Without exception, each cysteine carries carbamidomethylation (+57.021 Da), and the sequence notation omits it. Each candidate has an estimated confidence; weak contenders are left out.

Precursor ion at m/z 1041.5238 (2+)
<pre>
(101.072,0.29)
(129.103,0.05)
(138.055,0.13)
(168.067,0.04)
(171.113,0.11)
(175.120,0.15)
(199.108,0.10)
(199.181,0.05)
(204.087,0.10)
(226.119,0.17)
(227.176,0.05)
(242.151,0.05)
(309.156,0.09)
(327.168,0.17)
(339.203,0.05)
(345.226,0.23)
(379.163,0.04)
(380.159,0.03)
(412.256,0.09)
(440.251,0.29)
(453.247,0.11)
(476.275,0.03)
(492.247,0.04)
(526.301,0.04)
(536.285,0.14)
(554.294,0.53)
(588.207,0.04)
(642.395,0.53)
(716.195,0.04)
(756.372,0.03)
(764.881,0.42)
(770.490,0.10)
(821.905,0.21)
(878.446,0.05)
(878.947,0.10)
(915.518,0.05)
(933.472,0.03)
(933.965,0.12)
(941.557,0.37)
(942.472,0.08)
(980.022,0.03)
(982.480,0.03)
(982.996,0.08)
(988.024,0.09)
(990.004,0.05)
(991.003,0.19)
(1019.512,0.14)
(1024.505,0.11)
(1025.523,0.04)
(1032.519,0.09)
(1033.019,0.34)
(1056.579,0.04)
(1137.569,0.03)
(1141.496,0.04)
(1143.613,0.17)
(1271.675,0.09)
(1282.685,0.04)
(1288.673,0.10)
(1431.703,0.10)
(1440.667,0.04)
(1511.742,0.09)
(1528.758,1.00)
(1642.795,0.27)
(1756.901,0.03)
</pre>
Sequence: TPQLNPCQSDGNKPTVGIR
Confidence: 0.99
Other candidates: none
Mods: only the fixed ones | Share of listed intensity explained: 84% | Bonds covered: 14 of 18 | From protein: Mediator of RNA polymerase II transcription subunit 12 (MED12, Q93074) | Protein positions: 1182-1200 | Organism: Homo sapiens | Measured neutral mass: 2081.033 Da
Peak labels:
  1528.76 y14
  554.29 b5
  642.40 y6
  764.88 y14^2
  941.56 y9
  1033.02 precursor-NH3^2
  440.25 b4
  101.07 Q immonium
  1642.80 y15
  345.23 y3
  821.91 y15^2
  991.00 y18^2
  1143.61 y11
  226.12 internal PQ
  327.17 b3
  175.12 y1
  536.29 b5-H2O
  933.97 y17-NH3^2
  453.25 internal PQLN
  171.11 a2
  1431.70 y13
  199.11 b2
  878.95 y16^2 13C
  770.49 y7
  412.26 a4
  309.16 b3-H2O
  1271.68 y12
  1511.74 y14-NH3
  1032.52 precursor-H2O^2
  942.47 y17^2
  339.20 internal PQL
  242.15 internal QL
  878.45 y16^2
  526.30 a5
  1056.58 y10
  588.21 internal PCQSD
  1141.50 b10
  1440.67 b13
  982.48 y18-NH3^2
  933.47 y17-H2O^2
  756.37 y14-NH3^2

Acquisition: Taxonomy: Homo sapiens. Proteolytic enzyme: trypsin. Fragmentation method: HCD.